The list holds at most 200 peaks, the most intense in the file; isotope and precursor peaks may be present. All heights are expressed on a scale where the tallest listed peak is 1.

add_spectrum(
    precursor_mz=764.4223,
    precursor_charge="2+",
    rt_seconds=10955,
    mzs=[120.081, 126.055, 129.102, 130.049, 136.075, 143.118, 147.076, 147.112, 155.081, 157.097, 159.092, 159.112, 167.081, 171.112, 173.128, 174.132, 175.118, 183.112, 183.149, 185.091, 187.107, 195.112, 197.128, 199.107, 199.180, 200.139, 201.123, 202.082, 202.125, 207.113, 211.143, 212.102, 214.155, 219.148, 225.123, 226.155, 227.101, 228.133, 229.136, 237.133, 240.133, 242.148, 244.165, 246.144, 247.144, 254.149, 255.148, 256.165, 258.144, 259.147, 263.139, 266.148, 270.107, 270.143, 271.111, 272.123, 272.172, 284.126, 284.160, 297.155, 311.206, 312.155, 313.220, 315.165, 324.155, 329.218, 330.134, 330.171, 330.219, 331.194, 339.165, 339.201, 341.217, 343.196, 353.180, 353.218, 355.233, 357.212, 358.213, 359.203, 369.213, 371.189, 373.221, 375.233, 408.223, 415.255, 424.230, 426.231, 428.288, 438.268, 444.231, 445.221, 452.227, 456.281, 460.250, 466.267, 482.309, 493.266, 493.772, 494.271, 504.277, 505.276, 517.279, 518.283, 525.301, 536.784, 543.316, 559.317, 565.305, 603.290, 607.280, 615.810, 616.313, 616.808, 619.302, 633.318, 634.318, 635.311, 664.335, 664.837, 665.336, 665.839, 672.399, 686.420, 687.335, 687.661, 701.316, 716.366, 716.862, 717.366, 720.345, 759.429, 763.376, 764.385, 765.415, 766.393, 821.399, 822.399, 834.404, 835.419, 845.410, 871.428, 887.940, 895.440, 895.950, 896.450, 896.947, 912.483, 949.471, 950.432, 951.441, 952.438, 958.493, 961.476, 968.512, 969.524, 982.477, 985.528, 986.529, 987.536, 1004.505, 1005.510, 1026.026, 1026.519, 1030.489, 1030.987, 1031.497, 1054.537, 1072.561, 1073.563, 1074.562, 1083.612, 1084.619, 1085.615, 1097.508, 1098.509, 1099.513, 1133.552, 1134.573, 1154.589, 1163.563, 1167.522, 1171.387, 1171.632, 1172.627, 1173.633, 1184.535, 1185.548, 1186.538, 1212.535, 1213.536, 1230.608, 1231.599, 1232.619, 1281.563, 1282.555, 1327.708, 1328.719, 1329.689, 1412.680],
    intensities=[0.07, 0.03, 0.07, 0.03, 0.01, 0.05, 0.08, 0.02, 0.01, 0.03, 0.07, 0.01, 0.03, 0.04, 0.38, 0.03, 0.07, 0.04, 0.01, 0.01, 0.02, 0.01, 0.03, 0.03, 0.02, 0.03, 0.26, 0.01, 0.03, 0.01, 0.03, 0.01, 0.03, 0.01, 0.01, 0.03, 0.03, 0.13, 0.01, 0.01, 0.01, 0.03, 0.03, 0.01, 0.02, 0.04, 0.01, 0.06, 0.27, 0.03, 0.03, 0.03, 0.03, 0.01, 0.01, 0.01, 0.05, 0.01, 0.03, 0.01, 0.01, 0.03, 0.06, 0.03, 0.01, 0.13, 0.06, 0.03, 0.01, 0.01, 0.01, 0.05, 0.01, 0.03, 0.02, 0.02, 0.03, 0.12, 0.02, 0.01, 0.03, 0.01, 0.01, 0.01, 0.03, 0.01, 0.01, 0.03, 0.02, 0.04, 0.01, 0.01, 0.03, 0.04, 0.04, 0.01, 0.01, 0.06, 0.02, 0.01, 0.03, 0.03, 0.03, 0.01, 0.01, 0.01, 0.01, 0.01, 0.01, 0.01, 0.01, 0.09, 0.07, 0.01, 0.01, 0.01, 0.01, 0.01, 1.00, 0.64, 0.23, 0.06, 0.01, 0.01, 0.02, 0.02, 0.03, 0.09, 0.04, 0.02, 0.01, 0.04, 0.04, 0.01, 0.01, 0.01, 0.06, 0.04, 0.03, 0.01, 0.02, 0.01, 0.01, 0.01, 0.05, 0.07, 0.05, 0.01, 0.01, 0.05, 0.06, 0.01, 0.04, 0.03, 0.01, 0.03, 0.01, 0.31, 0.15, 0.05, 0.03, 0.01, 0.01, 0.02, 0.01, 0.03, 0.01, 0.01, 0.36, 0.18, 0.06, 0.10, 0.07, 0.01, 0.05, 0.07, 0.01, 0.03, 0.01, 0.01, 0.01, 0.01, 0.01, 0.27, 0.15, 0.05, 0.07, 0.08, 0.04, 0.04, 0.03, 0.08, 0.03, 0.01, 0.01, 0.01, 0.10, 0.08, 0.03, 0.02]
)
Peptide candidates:
1) TVGVVSPESLVSTPR, 0.99
PTMs: none; Calculated mass: 1526.8304 Da; Error: -0.2 ppm; Organism: Homo sapiens; Observed mass: 1526.830 Da; Residues the ladder does not order: T1-V2, P7-E8
Peak labels: 173.13 = a2 | 174.13 = a2 isotope | 175.12 = y1 | 183.11 = b2-H2O | 201.12 = b2 | 202.13 = b2 isotope | 240.13 = b3-H2O | 255.15 = y2-NH3 | 256.17 = VGV internal | 258.14 = b3 | 259.15 = b3 isotope | 266.15 = VSP-H2O internal | 272.17 = y2 | 284.16 = VSP internal | 329.22 = a4 | 330.22 = a4 isotope | 339.20 = b4-H2O | 343.20 = GVVS internal | 355.23 = VGVV internal | 357.21 = b4 | 358.21 = b4 isotope | 373.22 = y3 | 428.29 = a5 | 438.27 = b5-H2O | 456.28 = b5 | 460.25 = y4 | 493.27 = y9++ | 493.77 = y9++ isotope | 494.27 = y9++ 2nd isotope | 525.30 = b6-H2O | 536.78 = y10++ | 543.32 = b6 | 559.32 = y5 | 672.40 = y6 | 759.43 = y7 | 969.52 = b10 | 985.53 = y9 | 986.53 = y9 isotope | 987.54 = y9 2nd isotope | 1072.56 = y10 | 1073.56 = y10 isotope | 1074.56 = y10 2nd isotope | 1171.63 = y11 | 1172.63 = y11 isotope | 1173.63 = y11 2nd isotope | 1327.71 = y13 | 1328.72 = y13 isotope

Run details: Material from Homo sapiens was analysed. Recorded for this sample: strain: K562; treatment: none (nuclear proteome); extract: nuclear extract, FASP digest; method: label-free, SAX fractionation; fraction: SAX pH 11. Fragmentation mode: HCD.